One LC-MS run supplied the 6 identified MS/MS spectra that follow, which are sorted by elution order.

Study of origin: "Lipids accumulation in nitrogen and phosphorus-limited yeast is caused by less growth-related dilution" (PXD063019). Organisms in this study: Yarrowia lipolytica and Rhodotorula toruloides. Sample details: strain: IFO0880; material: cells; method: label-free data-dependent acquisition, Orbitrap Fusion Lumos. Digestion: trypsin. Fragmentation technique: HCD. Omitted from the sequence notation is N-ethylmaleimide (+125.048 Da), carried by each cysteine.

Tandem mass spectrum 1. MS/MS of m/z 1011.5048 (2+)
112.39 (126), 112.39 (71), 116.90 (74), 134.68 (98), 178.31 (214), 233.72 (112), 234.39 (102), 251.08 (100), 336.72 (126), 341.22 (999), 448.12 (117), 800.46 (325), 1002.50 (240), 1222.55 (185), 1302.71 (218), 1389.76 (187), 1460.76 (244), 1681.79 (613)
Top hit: MNGSATASTSSARPPPPAPPK (90%)
Calculated mass: 2021.0000 Da
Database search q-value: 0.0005
Marked peaks: 341.22 [y3]; 1681.79 [b18]; 800.46 [y8]; 1460.76 [y15]; 1002.50 [parent-H2O 2+]; 1302.71 [y13]; 1389.76 [y14]; 1222.55 [b13]

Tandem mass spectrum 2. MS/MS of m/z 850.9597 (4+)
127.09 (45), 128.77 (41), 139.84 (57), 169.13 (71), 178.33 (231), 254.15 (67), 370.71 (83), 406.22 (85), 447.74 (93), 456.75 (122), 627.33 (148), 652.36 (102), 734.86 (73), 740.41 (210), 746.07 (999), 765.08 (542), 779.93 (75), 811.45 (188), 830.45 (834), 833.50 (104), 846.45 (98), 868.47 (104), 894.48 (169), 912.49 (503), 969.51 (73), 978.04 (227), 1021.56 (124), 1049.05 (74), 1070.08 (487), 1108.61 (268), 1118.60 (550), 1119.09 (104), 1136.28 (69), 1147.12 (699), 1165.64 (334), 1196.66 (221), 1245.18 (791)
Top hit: RSPAGSALATPVGPPSPGLEQAAAPSRPARPPPSR (90%)
Calculated mass: 3399.8124 Da
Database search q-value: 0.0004
Marked peaks: 746.07 [y22 3+]; 830.45 [y25 3+]; 1245.18 [y25 2+]; 1147.12 [y23 2+]; 1118.60 [y22 2+]; 765.08 [y23 3+]; 912.49 [b10]; 1070.08 [y21 2+]; 1165.64 [b13]; 1108.61 [b12]; 978.04 [y19 2+]; 1196.66 [y24 2+]; 740.41 [b8]; 811.45 [b9]; 894.48 [b10-H2O]; 627.33 [b7]; 1021.56 [y20 2+]; 456.75 [b10 2+]; 652.36 [y19 3+]; 846.45 [parent-H2O 4+]; 447.74 [b10-H2O 2+]; 406.22 [b9 2+]; 370.71 [b8 2+]; 779.93 [y15 2+]; 969.51 [y19-NH3 2+]; 254.15 [internal-PVG]

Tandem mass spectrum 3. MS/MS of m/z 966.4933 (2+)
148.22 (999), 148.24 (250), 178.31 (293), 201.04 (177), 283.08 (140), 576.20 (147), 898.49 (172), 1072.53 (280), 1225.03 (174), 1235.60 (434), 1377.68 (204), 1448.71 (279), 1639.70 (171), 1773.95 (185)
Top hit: VSPSLAAAYSSSAPSPAAAAR (90%)
Calculated mass: 1930.9749 Da
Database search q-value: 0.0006
Marked peaks: 1235.60 [y13]; 1072.53 [y12]; 1448.71 [y16]; 1377.68 [y15]

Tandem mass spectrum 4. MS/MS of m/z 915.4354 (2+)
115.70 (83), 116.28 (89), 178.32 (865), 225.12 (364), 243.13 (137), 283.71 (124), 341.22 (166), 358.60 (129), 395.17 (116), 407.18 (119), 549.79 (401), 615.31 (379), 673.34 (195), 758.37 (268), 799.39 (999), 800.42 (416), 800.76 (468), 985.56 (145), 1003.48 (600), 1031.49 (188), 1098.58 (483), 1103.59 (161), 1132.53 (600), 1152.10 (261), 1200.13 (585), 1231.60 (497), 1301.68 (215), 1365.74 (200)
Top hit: AIDNGQVEGFPSPDEVR (90%)
Calculated mass: 1828.8592 Da
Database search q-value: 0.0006
Marked peaks: 799.39 [y7]; 1003.48 [y9]; 1132.53 [y10]; 1231.60 [y11]; 615.31 [y5]

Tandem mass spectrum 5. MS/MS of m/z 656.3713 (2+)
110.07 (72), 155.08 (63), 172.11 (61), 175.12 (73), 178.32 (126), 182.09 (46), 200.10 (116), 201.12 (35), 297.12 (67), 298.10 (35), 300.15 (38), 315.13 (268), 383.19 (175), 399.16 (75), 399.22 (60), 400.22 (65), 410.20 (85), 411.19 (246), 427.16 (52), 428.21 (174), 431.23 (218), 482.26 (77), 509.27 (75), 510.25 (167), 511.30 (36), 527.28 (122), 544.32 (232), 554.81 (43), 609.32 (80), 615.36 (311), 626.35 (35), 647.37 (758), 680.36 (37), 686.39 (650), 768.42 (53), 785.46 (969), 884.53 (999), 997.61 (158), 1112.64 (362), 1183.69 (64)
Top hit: QADIVVAAIGQAR (99%)
Calculated mass: 1310.7306 Da
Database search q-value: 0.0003
Marked peaks: 884.53 [y9]; 785.46 [y8]; 647.37 [parent-H2O 2+]; 686.39 [y7]; 1112.64 [y11]; 615.36 [y6]; 315.13 [b3]; 411.19 [b4-NH3]; 544.32 [y5]; 431.23 [y4]; 428.21 [b4]; 510.25 [b5-NH3]; 997.61 [y10]; 527.28 [b5]; 200.10 [b2]; 410.20 [b4-H2O]; 609.32 [b6-NH3]; 509.27 [b5-H2O]; 175.12 [y1]; 297.12 [b3-H2O]; 400.22 [a4]; 172.11 [a2]; 399.22 [internal-ADIV]; 768.42 [b8]; 182.09 [b2-H2O]; 300.15 [internal-ADI]; 680.36 [b7-NH3]; 626.35 [b6]; 298.10 [b3-NH3]

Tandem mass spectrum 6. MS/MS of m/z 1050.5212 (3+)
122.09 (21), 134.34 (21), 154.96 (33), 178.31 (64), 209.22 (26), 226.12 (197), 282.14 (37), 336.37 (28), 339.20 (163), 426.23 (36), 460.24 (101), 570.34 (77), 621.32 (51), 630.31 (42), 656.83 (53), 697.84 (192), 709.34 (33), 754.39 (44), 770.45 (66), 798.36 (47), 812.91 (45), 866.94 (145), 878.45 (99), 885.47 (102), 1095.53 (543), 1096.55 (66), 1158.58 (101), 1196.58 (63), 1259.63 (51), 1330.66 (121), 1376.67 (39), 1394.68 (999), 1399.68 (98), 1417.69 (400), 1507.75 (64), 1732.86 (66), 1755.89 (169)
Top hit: RNSVISLDSADTASPQLPTTPSLSSSSTSSR (90%)
Calculated mass: 3148.5484 Da
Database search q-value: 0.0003
Marked peaks: 1394.68 [y14]; 1095.53 [y11]; 1417.69 [b14]; 226.12 [internal-PQ]; 697.84 [y14 2+]; 1755.89 [b17]; 339.20 [internal-PQL]; 866.94 [y17 2+]; 1330.66 [b13]; 885.47 [b8]; 1158.58 [b11]; 878.45 [b17 2+]; 1399.68 [b14-H2O]; 570.34 [b5]; 770.45 [b7]; 1732.86 [y17]; 1507.75 [y15]; 1196.58 [y12]; 656.83 [b13-H2O 2+]; 1259.63 [b12]; 621.32 [b12-H2O 2+]; 798.36 [y8]; 812.91 [b16-H2O 2+]; 754.39 [y15 2+]; 630.31 [b12 2+]; 1376.67 [y14-H2O]; 426.23 [internal-SPQL]; 709.34 [b14 2+]